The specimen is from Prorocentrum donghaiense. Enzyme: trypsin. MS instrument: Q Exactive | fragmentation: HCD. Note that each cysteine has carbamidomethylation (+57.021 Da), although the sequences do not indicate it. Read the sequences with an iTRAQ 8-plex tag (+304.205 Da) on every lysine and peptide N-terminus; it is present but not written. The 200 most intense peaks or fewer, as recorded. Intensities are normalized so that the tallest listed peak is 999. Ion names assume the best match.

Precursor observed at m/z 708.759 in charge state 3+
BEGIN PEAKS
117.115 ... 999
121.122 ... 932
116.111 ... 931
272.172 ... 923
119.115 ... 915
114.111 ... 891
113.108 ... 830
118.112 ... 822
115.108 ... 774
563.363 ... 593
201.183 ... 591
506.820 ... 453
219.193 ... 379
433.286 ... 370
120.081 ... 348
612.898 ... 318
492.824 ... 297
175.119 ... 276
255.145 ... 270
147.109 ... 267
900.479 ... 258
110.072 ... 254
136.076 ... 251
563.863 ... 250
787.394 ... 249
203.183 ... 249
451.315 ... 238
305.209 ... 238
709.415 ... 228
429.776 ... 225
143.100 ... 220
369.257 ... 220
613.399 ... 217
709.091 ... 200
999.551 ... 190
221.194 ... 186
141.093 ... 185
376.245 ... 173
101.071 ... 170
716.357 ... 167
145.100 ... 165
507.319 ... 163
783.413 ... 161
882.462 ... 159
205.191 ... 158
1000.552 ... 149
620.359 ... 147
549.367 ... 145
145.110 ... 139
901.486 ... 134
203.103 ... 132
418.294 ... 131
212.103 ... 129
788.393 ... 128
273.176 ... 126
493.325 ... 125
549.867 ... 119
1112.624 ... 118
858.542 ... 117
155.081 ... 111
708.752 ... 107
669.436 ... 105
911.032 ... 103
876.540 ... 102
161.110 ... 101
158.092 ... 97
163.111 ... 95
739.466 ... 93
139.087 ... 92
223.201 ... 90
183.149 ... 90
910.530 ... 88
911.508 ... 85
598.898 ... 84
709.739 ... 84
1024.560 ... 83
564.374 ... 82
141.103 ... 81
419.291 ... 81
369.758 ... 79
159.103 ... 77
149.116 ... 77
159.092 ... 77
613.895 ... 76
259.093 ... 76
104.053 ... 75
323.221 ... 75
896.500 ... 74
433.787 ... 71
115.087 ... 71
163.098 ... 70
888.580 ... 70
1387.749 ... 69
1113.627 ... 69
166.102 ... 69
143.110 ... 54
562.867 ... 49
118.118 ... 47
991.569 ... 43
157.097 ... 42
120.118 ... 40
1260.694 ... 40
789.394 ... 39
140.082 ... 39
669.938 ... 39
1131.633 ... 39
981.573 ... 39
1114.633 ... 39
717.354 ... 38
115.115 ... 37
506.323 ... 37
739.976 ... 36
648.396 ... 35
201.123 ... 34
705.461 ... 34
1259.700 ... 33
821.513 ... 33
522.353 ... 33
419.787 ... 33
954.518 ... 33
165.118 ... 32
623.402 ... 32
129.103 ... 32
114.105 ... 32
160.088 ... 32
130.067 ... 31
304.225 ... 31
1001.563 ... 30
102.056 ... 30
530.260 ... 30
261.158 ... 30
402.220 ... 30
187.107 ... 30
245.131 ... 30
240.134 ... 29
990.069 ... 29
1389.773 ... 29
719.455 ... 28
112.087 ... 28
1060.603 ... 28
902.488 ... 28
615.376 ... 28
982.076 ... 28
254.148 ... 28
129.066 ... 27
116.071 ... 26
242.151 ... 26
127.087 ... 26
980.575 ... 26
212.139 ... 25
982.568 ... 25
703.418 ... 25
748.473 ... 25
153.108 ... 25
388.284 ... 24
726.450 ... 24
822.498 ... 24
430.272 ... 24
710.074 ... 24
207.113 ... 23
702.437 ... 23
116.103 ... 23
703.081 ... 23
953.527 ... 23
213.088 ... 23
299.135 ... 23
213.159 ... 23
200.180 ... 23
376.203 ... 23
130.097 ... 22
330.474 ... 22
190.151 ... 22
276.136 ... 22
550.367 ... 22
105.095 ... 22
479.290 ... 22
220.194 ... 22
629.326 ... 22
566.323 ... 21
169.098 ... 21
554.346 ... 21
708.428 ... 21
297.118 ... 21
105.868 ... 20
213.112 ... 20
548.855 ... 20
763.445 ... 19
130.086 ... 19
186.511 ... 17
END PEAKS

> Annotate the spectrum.
y1 = 175.119; y2 = 272.172; y4 = 530.260; y5 = 629.326; y6 = 716.357; y7 = 787.394; y8 = 900.479; y9 = 999.551; y10 = 1112.624; y11 = 1259.700; y12 = 1387.749; b1²⁺ = 369.257; b2²⁺ = 433.286; b3²⁺ = 506.820; b4²⁺ = 563.363; b5²⁺ = 612.898; b6²⁺ = 669.436; b8²⁺ = 748.473; y1-NH3 = 158.092; y2-NH3 = 255.145; y8-H2O = 882.462; b8-H2O²⁺ = 739.466; prec-NH3³⁺ = 703.081; imm(Q) = 101.071; imm(E) = 102.056; imm(R-NH3) = 112.087; reporter = 113.108; reporter = 114.105; reporter = 114.111; reporter = 115.108; reporter = 115.115; reporter = 116.103; reporter = 116.111; reporter = 117.115; reporter = 118.112; reporter = 118.118; reporter = 119.115; reporter = 120.118; reporter = 121.122; y2 M+1 = 273.176; b1²⁺ M+1 = 369.758; b2²⁺ M+1 = 433.787; b3²⁺ M+1 = 507.319; b4²⁺ M+1 = 563.863; b5²⁺ M+1 = 613.399; b5²⁺ M+2 = 613.895; b6²⁺ M+1 = 669.938; prec-NH3³⁺ M+1 = 703.418; y6 M+1 = 717.354; y7 M+1 = 788.393; y7 M+2 = 789.394; y8 M+1 = 901.486; y8 M+2 = 902.488; y9 M+1 = 1000.552; y9 M+2 = 1001.563; y10 M+1 = 1113.627; y10 M+2 = 1114.633; y11 M+1 = 1260.694

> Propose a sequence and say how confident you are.
KQFLVLASVEEPR
Confidence in the match: high

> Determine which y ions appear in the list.
y1, y2, y4, y5, y6, y7, y8, y9, y10, y11 and y12.

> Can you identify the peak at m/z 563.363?
m/z 563.363 corresponds to b4²⁺, i.e. the first 4 residues (KQFL), charge 2+.